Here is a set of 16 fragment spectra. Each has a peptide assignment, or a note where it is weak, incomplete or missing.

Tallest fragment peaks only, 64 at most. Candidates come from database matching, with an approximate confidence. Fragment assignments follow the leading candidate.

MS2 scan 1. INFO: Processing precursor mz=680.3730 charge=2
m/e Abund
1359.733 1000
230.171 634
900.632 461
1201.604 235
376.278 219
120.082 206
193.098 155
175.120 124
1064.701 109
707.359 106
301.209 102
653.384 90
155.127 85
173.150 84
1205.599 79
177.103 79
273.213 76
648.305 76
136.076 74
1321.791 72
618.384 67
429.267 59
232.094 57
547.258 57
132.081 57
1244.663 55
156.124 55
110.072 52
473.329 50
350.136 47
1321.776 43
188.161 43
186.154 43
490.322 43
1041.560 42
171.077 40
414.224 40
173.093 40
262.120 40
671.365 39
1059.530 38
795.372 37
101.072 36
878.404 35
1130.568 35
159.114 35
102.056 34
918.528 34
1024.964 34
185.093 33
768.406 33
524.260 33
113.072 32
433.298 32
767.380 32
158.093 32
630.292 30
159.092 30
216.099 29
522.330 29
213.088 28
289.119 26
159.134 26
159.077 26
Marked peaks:
- 376.278: y_1+
- 433.298: y_2+
- 490.322: y_3+
- 653.384: y_4+
- 768.406: y_5+
- 1059.530: y_7+
- 301.209: b_1+
- 429.267: b_2+
- 707.359: b_4+
- 273.213: a_1+
- 671.365: prec-H2O++
- 1359.733: prec+
- 101.072: immonium Q
- 136.076: immonium Y
- 230.171: intact tag
Hits:
1. [+229.1629]-AQYDYGGK[+229.1629] (prob. 90%)
Chemical formula: C56[13C]8H96N12[15N]2O18
Bonds covered: 7 of 7
Source protein: Type IV pilus biogenesis and competence protein PilQ (pilQ2, Q0K667)
Measured neutral mass: 1358.731 Da

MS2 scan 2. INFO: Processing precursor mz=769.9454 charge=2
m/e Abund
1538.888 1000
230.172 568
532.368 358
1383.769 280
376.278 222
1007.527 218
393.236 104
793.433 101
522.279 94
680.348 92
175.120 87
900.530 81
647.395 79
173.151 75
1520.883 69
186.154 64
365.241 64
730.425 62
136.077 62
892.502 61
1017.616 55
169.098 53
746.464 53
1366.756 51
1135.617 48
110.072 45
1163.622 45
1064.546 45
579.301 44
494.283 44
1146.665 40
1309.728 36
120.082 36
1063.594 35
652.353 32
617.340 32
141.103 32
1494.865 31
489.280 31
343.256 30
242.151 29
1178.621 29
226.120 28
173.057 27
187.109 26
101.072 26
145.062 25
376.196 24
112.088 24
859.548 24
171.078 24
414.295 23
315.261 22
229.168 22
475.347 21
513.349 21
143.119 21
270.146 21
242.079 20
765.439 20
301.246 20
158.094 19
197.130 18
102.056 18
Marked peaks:
- 376.278: y_1+
- 475.347: y_2+
- 532.368: y_3+
- 647.395: y_4+
- 746.464: y_5+
- 859.548: y_6+
- 1017.616: y_8+
- 1146.665: y_9+
- 393.236: b_1+
- 522.279: b_2+
- 579.301: b_3+
- 680.348: b_4+
- 793.433: b_5+
- 892.502: b_6+
- 1007.527: b_7+
- 1064.546: b_8+
- 1163.622: b_9+
- 365.241: a_1+
- 494.283: a_2+
- 652.353: a_4+
- 765.439: a_5+
- 1538.888: prec+
- 102.056: immonium E
- 136.077: immonium Y
- 230.172: intact tag
Hits:
1. [+229.1629]-YEGTLVDGVK[+229.1629] (prob. 99%)
Chemical formula: C64[13C]8H117N13[15N]2O21
Bonds covered: 9 of 9
Measured neutral mass: 1537.876 Da

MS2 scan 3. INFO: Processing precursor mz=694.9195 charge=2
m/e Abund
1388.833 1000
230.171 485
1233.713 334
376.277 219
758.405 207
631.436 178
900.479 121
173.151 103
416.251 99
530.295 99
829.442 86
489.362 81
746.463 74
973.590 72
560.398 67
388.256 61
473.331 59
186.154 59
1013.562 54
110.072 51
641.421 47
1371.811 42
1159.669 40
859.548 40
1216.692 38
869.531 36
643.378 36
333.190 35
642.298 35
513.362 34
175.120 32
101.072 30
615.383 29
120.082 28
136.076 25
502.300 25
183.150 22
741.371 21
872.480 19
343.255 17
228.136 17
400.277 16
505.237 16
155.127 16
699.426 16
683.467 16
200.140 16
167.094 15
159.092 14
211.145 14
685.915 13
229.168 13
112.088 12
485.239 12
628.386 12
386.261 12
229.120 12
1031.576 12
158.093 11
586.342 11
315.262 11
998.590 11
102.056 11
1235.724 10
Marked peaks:
- 376.277: y_1+
- 489.362: y_2+
- 560.398: y_3+
- 631.436: y_4+
- 746.463: y_5+
- 859.548: y_6+
- 973.590: y_7+
- 416.251: b_1+
- 530.295: b_2+
- 643.378: b_3+
- 758.405: b_4+
- 829.442: b_5+
- 900.479: b_6+
- 1013.562: b_7+
- 388.256: a_1+
- 502.300: a_2+
- 615.383: a_3+
- 872.480: a_6+
- 685.915: prec-H2O++
- 1388.833: prec+
- 159.092: immonium W
- 230.171: intact tag
Hits:
1. [+229.1629]-WNLDAAIK[+229.1629] (prob. 99%)
Chemical formula: C59[13C]8H107N13[15N]2O16
Bonds covered: 7 of 7
Source protein: Nitrous-oxide reductase (nosZ, Q59105)
Measured neutral mass: 1387.824 Da

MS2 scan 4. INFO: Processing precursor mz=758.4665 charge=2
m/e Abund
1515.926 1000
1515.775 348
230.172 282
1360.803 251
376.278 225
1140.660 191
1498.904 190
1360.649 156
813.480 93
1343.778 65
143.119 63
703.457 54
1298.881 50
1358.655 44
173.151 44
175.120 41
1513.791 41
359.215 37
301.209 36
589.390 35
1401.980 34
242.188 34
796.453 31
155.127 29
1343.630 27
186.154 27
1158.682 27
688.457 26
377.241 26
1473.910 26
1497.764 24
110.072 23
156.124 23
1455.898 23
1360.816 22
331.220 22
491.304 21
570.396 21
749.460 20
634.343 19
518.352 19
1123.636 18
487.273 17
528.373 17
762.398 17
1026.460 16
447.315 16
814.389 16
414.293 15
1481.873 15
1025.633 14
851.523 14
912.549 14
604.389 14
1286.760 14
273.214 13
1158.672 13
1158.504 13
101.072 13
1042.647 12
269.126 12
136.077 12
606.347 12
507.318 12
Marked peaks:
- 376.278: y_1+
- 491.304: y_2+
- 604.389: y_3+
- 703.457: y_4+
- 301.209: b_1+
- 414.293: b_2+
- 570.396: b_3+
- 813.480: b_5+
- 912.549: b_6+
- 1025.633: b_7+
- 1140.660: b_8+
- 796.453: b_5-NH3+
- 1123.636: b_8-NH3+
- 273.214: a_1+
- 749.460: prec-H2O++
- 1515.926: prec+
- 101.072: immonium Q
- 230.172: intact tag
Hits:
1. [+229.1629]-AIRQDVLDK[+229.1629] (prob. 99%)
Chemical formula: C61[13C]8H120N16[15N]2O19
Bonds covered: 7 of 8
Source protein: Acetoacetyl-CoA reductase (phaB, P14697)
Measured neutral mass: 1514.918 Da

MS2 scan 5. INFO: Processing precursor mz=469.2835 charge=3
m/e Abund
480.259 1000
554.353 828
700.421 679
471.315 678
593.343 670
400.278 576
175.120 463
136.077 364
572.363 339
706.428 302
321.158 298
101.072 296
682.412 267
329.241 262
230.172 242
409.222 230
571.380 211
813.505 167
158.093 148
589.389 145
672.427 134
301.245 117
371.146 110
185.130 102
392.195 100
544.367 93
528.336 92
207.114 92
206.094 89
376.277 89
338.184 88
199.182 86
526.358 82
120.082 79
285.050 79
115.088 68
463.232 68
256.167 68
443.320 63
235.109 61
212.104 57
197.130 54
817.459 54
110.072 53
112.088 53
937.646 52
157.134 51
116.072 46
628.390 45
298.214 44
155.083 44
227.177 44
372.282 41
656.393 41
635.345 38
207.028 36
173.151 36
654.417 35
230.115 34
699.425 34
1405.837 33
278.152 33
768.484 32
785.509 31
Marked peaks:
- 175.120: y_1+
- 338.184: y_2+
- 409.222: y_3+
- 480.259: y_4+
- 593.343: y_5+
- 706.428: y_6+
- 329.241: b_1+
- 400.278: b_2+
- 471.315: b_3+
- 572.363: b_4+
- 700.421: b_5+
- 813.505: b_6+
- 158.093: y_1-NH3+
- 321.158: y_2-NH3+
- 392.195: y_3-NH3+
- 463.232: y_4-NH3+
- 817.459: y_7-NH3+
- 554.353: b_4-H2O+
- 682.412: b_5-H2O+
- 301.245: a_1+
- 372.282: a_2+
- 443.320: a_3+
- 544.367: a_4+
- 672.427: a_5+
- 785.509: a_6+
- 1405.837: prec+
- 157.134: internal IA-CO
- 185.130: internal IA
- 199.182: internal LI-CO
- 207.114: internal AY-CO
- 212.104: internal TQ-H2O
- 227.177: internal LI
- 230.115: internal TQ
- 235.109: internal AY
- 256.167: internal IAA
- 298.214: internal LIA
- 101.072: immonium Q
- 112.088: immonium R-NH3
- 136.077: immonium Y
- 230.172: intact tag
Hits:
1. [+229.1629]-VAATQLIAAYR (prob. 99%)
Chemical formula: C61[13C]4H109N16[15N]O17
Bonds covered: 10 of 10
Source protein: 2-oxoglutarate dehydrogenase E1 component (odhA, Q59106)
Measured neutral mass: 1404.829 Da

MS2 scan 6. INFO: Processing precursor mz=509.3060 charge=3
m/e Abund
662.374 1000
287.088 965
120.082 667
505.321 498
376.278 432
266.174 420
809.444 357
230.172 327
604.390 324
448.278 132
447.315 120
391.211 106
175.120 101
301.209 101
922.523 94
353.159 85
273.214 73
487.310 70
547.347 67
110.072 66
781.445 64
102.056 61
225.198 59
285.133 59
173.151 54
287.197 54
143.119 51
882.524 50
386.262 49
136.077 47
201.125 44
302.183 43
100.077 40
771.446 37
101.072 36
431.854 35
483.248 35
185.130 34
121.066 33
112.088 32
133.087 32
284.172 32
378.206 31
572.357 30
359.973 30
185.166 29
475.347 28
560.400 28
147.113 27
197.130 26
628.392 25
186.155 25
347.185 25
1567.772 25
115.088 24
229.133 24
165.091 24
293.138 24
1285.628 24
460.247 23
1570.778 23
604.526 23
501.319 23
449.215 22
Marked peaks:
- 376.278: y_1+
- 505.321: y_2+
- 604.390: y_3+
- 301.209: b_1+
- 448.278: b_2+
- 547.347: b_3+
- 662.374: b_4+
- 809.444: b_5+
- 922.523: b_6+
- 487.310: y_2-H2O+
- 273.214: a_1+
- 781.445: a_5+
- 102.056: immonium E
- 120.082: immonium F
- 230.172: intact tag
Hits:
1. [+229.1629]-AFVDFLVEK[+229.1629] (prob. 99%)
Chemical formula: C68[13C]8H118N12[15N]2O18
Bonds covered: 8 of 8
Measured neutral mass: 1524.896 Da

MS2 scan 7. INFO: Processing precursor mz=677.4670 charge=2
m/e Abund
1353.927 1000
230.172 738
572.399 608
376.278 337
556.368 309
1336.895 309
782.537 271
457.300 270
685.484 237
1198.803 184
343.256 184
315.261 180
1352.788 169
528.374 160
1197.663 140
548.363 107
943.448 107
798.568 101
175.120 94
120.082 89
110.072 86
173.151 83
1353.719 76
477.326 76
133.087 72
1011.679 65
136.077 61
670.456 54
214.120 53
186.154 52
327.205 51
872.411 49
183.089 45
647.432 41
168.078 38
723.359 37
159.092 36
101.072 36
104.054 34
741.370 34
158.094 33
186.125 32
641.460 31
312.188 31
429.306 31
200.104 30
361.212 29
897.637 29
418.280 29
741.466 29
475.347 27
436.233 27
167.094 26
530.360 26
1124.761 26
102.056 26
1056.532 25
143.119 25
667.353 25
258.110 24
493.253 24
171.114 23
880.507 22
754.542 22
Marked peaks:
- 376.278: y_1+
- 475.347: y_2+
- 572.399: y_3+
- 685.484: y_4+
- 798.568: y_5+
- 897.637: y_6+
- 1011.679: y_7+
- 343.256: b_1+
- 457.300: b_2+
- 556.368: b_3+
- 782.537: b_5+
- 315.261: a_1+
- 429.306: a_2+
- 528.374: a_3+
- 754.542: a_5+
- 1353.927: prec+
- 327.205: internal NVI
- 230.172: intact tag
Hits:
1. [+229.1629]-INVILPVK[+229.1629] (prob. 99%)
Chemical formula: C59[13C]8H118N12[15N]2O14
Bonds covered: 7 of 7
Source protein: DNA gyrase subunit A (gyrA, Q0KDI5)
Measured neutral mass: 1352.919 Da

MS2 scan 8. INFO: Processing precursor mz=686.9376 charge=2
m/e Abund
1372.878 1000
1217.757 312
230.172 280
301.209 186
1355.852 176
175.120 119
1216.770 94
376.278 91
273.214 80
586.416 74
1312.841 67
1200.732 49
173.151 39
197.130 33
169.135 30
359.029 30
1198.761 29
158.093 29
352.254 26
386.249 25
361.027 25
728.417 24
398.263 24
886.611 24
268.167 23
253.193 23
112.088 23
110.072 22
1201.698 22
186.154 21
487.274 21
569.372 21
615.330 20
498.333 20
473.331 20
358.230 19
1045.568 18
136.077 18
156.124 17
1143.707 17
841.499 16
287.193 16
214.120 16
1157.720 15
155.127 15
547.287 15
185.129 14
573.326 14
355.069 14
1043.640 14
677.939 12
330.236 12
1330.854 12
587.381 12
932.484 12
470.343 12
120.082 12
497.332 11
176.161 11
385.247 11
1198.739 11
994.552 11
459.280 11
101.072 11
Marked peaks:
- 175.120: y_1+
- 886.611: y_5+
- 287.193: b_1+
- 358.230: b_2+
- 487.274: b_3+
- 615.330: b_4+
- 728.417: b_5+
- 841.499: b_6+
- 1198.761: b_7+
- 158.093: y_1-NH3+
- 330.236: a_2+
- 459.280: a_3+
- 677.939: prec-H2O++
- 1372.878: prec+
- 101.072: immonium Q
- 112.088: immonium R-NH3
- 230.172: intact tag
Hits:
1. [+229.1629]-GAEQILK[+229.1629]R (prob. 90%)
Chemical formula: C55[13C]8H111N15[15N]2O16
Bonds covered: 7 of 7
Source protein: ATP synthase subunit b (atpF, Q0K5M3)
Measured neutral mass: 1371.861 Da

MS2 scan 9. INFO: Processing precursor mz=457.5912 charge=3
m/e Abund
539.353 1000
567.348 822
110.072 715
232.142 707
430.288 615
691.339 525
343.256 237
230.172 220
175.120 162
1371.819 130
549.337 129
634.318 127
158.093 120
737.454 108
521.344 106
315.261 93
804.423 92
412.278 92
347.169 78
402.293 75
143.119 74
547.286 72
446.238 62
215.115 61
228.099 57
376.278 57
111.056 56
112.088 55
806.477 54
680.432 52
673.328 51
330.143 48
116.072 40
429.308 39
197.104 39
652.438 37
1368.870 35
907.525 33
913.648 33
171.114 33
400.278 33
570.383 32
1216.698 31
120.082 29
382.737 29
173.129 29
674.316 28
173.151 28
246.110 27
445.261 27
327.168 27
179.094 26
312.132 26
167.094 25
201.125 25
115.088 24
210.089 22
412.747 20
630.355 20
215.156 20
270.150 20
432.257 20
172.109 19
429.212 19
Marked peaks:
- 175.120: y_1+
- 232.142: y_2+
- 347.169: y_3+
- 446.238: y_4+
- 547.286: y_5+
- 634.318: y_6+
- 691.339: y_7+
- 804.423: y_8+
- 343.256: b_1+
- 430.288: b_2+
- 567.348: b_3+
- 680.432: b_4+
- 737.454: b_5+
- 412.747: b_6++
- 158.093: y_1-NH3+
- 215.115: y_2-NH3+
- 330.143: y_3-NH3+
- 429.212: y_4-NH3+
- 673.328: y_7-H2O+
- 674.316: y_7-NH3+
- 412.278: b_2-H2O+
- 549.337: b_3-H2O+
- 806.477: b_6-H2O+
- 907.525: b_7-H2O+
- 315.261: a_1+
- 402.293: a_2+
- 539.353: a_3+
- 652.438: a_4+
- 143.119: internal LG-CO
- 171.114: internal LG
- 173.129: internal TV-CO
- 201.125: internal TV
- 228.099: internal GST-H2O
- 246.110: internal GST
- 110.072: immonium H
- 112.088: immonium R-NH3
- 230.172: intact tag
Hits:
1. [+229.1629]-LSHLGSTVDGR (prob. 99%)
Chemical formula: C55[13C]4H100N17[15N]O19
Bonds covered: 10 of 10
Source protein: Zinc-carboxypeptidase (H16_A1107, Q0KCM3)
Measured neutral mass: 1369.752 Da

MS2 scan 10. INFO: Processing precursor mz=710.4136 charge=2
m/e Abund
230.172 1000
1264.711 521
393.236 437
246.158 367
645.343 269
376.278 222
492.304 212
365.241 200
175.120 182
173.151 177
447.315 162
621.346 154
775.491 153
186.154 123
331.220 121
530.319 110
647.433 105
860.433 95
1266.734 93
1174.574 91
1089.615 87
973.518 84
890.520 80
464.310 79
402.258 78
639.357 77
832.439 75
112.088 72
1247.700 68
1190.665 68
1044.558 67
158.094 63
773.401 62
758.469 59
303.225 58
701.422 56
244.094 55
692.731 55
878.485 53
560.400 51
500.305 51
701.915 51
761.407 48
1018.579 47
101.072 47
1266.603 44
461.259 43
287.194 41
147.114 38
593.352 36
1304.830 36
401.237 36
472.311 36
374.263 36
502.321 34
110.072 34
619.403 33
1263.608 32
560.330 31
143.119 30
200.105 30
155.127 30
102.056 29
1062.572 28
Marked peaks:
- 376.278: y_1+
- 447.315: y_2+
- 560.400: y_3+
- 647.433: y_4+
- 775.491: y_5+
- 890.520: y_6+
- 1018.579: y_7+
- 1089.615: y_8+
- 331.220: b_1+
- 402.258: b_2+
- 530.319: b_3+
- 645.343: b_4+
- 773.401: b_5+
- 860.433: b_6+
- 973.518: b_7+
- 1044.558: b_8+
- 758.469: y_5-NH3+
- 303.225: a_1+
- 374.263: a_2+
- 502.321: a_3+
- 832.439: a_6+
- 101.072: immonium Q
- 230.172: intact tag
Hits:
1. [+229.1629]-TAQDQSLAK[+229.1629] (prob. 99%)
Chemical formula: C55[13C]8H108N14[15N]2O20
Bonds covered: 8 of 8
Source protein: Valine--tRNA ligase (valS, Q0K841)
Measured neutral mass: 1418.813 Da

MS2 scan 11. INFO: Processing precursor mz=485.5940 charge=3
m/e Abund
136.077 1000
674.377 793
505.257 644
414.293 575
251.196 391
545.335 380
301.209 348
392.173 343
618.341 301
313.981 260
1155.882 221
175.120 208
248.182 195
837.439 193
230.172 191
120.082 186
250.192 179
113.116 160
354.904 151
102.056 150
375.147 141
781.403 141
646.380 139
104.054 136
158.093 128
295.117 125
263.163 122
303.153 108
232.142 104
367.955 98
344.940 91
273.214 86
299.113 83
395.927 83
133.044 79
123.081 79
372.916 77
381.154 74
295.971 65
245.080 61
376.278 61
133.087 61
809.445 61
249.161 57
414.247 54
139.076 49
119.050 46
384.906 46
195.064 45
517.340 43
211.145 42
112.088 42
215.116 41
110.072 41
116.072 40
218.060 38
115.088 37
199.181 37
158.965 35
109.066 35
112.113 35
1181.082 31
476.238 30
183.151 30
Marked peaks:
- 175.120: y_1+
- 232.142: y_2+
- 392.173: y_3+
- 505.257: y_4+
- 618.341: y_5+
- 781.403: y_6+
- 301.209: b_1+
- 414.293: b_2+
- 545.335: b_3+
- 674.377: b_4+
- 837.439: b_5+
- 158.093: y_1-NH3+
- 215.116: y_2-NH3+
- 375.147: y_3-NH3+
- 273.214: a_1+
- 517.340: a_3+
- 646.380: a_4+
- 809.445: a_5+
- 218.060: internal C[+57.0215]G
- 102.056: immonium E
- 104.054: immonium M
- 112.088: immonium R-NH3
- 133.044: immonium C(cam)
- 136.077: immonium Y
- 230.172: intact tag
Hits:
1. [+229.1629]-ALMEYLLC[+57.0215]GR (prob. 99%)
Chemical formula: C61[13C]4H108N15[15N]O17S2
Bonds covered: 9 of 9
Source protein: Ornithine carbamoyltransferase (argF, Q0K783)
Measured neutral mass: 1453.760 Da

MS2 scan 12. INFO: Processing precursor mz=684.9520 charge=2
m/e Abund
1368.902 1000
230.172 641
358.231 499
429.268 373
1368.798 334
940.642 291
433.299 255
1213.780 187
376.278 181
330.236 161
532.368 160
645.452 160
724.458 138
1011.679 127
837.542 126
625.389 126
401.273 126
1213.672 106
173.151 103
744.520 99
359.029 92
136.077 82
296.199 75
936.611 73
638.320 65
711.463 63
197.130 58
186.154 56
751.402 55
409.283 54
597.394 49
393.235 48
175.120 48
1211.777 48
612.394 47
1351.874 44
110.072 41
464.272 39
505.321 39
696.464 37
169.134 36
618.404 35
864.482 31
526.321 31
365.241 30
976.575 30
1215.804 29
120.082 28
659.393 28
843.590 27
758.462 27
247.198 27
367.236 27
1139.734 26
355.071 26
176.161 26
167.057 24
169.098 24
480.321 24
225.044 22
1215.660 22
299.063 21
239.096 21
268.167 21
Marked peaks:
- 376.278: y_1+
- 433.299: y_2+
- 532.368: y_3+
- 645.452: y_4+
- 744.520: y_5+
- 843.590: y_6+
- 940.642: y_7+
- 1011.679: y_8+
- 358.231: b_1+
- 429.268: b_2+
- 526.321: b_3+
- 625.389: b_4+
- 724.458: b_5+
- 837.542: b_6+
- 936.611: b_7+
- 330.236: a_1+
- 401.273: a_2+
- 597.394: a_4+
- 696.464: a_5+
- 1368.902: prec+
- 169.098: internal AP
- 169.134: internal PV-CO
- 197.130: internal PV
- 268.167: internal APV
- 296.199: internal PVV
- 367.236: internal APVV
- 409.283: internal PVVL
- 230.172: intact tag
Hits:
1. [+229.1629]-QAPVVLVGK[+229.1629] (prob. 99%)
Chemical formula: C58[13C]8H115N13[15N]2O15
Bonds covered: 8 of 8
Source protein: Probable cytosol aminopeptidase (pepA, Q0K7F5)
Measured neutral mass: 1367.889 Da

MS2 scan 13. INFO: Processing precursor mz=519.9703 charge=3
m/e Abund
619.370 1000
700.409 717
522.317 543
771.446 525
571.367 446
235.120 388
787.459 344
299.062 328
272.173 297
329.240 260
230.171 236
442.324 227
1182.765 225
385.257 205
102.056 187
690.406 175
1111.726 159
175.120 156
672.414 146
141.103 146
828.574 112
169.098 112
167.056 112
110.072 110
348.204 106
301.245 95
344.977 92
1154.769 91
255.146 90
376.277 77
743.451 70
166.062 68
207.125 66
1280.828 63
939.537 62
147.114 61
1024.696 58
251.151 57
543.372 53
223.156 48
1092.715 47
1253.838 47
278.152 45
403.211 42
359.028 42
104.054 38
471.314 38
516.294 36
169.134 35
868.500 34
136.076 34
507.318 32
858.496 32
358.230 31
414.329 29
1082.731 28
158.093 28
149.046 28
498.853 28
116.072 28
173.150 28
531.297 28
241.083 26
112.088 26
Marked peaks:
- 175.120: y_1+
- 272.173: y_2+
- 385.257: y_3+
- 522.317: y_4+
- 619.370: y_5+
- 690.406: y_6+
- 787.459: y_7+
- 858.496: y_8+
- 329.240: b_1+
- 442.324: b_2+
- 571.367: b_3+
- 700.409: b_4+
- 771.446: b_5+
- 868.500: b_6+
- 939.537: b_7+
- 158.093: y_1-NH3+
- 255.146: y_2-NH3+
- 301.245: a_1+
- 414.329: a_2+
- 543.372: a_3+
- 672.414: a_4+
- 743.451: a_5+
- 141.103: internal AP-CO
- 169.098: internal AP
- 207.125: internal PH-CO
- 223.156: internal HI-CO
- 235.120: internal PH
- 251.151: internal HI
- 348.204: internal PHI
- 403.211: internal PAPH
- 516.294: internal PAPHI
- 102.056: immonium E
- 110.072: immonium H
- 112.088: immonium R-NH3
- 230.171: intact tag
Hits:
1. [+229.1629]-VIEEAPAPHIPR (prob. 50%)
2. [+229.1629]-VLEEAPAPHIPR (prob. 50%)
Mass alone cannot separate the I and L versions.
Measured neutral mass: 1556.889 Da

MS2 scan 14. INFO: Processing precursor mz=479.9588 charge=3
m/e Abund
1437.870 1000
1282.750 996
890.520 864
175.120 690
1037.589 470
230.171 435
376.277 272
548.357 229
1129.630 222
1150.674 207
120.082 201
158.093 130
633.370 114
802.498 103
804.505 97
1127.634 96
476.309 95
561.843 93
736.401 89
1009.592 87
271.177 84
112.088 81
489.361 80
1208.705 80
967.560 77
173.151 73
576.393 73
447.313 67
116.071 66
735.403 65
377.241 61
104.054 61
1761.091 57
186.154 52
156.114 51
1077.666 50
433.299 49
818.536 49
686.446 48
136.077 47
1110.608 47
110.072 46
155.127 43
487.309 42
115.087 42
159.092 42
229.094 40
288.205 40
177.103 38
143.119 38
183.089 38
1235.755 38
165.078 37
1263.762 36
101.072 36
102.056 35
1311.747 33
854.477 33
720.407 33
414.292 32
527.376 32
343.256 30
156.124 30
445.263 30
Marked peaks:
- 175.120: y_1+
- 288.205: y_2+
- 548.357: y_4+
- 720.407: y_6+
- 1077.666: y_7+
- 890.520: b_4+
- 1037.589: b_5+
- 1150.674: b_6+
- 1263.762: b_7+
- 158.093: y_1-NH3+
- 271.177: y_2-NH3+
- 1009.592: a_5+
- 1437.870: prec+
- 104.054: immonium M
- 112.088: immonium R-NH3
- 120.082: immonium F
- 230.171: intact tag
Hits:
1. [+229.1629]-MK[+229.1629]GDFILR (prob. 99%)
Chemical formula: C60[13C]8H114N14[15N]2O15S
Bonds covered: 6 of 7
Source protein: Glutamate--tRNA ligase (gltX, Q0K926)
Measured neutral mass: 1436.855 Da

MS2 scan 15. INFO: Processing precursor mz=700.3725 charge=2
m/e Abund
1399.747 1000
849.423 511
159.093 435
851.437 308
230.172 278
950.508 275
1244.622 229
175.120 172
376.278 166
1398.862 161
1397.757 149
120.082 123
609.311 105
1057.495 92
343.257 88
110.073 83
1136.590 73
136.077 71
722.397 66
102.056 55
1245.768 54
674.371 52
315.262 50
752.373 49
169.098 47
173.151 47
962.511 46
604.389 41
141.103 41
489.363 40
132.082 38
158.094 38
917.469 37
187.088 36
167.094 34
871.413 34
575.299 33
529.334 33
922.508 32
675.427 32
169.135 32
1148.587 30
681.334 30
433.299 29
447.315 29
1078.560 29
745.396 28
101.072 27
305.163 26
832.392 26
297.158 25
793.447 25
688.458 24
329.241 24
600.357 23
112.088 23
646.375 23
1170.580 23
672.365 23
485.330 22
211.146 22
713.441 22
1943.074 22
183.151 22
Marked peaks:
- 175.120: y_1+
- 871.413: y_7+
- 1057.495: y_8+
- 343.257: b_1+
- 529.334: b_2+
- 793.447: b_4+
- 1078.560: b_7+
- 158.094: y_1-NH3+
- 305.163: y_2-NH3+
- 315.262: a_1+
- 1399.747: prec+
- 112.088: immonium R-NH3
- 120.082: immonium F
- 136.077: immonium Y
- 159.093: immonium W
- 230.172: intact tag
Hits:
1. [+229.1629]-LWYTGPMFR (prob. 99%)
Chemical formula: C65[13C]4H99N14[15N]O14S
Bonds covered: 5 of 8
Source protein: Histidine--tRNA ligase (hisS, Q0K963)
Measured neutral mass: 1398.730 Da

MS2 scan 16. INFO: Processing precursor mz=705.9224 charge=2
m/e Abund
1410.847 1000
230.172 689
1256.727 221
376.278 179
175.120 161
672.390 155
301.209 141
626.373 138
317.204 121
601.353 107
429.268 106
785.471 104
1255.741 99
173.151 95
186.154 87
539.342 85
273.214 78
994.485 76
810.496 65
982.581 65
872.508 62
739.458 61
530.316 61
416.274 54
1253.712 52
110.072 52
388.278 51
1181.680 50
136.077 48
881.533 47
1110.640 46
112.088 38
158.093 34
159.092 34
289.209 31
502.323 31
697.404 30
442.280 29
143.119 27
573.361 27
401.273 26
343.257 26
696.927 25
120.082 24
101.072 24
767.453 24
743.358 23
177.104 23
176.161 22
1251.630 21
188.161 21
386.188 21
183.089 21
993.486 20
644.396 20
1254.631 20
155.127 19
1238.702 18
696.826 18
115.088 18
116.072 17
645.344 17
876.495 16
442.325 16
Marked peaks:
- 376.278: y_1+
- 539.342: y_2+
- 626.373: y_3+
- 739.458: y_4+
- 810.496: y_5+
- 881.533: y_6+
- 982.581: y_7+
- 1110.640: y_8+
- 301.209: b_1+
- 429.268: b_2+
- 530.316: b_3+
- 601.353: b_4+
- 672.390: b_5+
- 785.471: b_6+
- 872.508: b_7+
- 273.214: a_1+
- 401.273: a_2+
- 502.323: a_3+
- 573.361: a_4+
- 644.396: a_5+
- 1410.847: prec+
- 101.072: immonium Q
- 136.077: immonium Y
- 230.172: intact tag
Hits:
1. [+229.1629]-AQTAALSYK[+229.1629] (prob. 99%)
Chemical formula: C58[13C]8H109N13[15N]2O18
Bonds covered: 8 of 8
Source protein: Elongation factor 4 (lepA, Q0K8N0)
Measured neutral mass: 1409.830 Da

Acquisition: Organism of origin: Cupriavidus necator H16. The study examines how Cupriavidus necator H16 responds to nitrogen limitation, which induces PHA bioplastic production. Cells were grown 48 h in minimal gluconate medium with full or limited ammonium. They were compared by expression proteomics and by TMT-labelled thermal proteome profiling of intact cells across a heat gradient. Proteins were proteolysed with trypsin. MS instrument: Q Exactive. Fragments with a clear isotope pattern were recalculated as singly charged ions.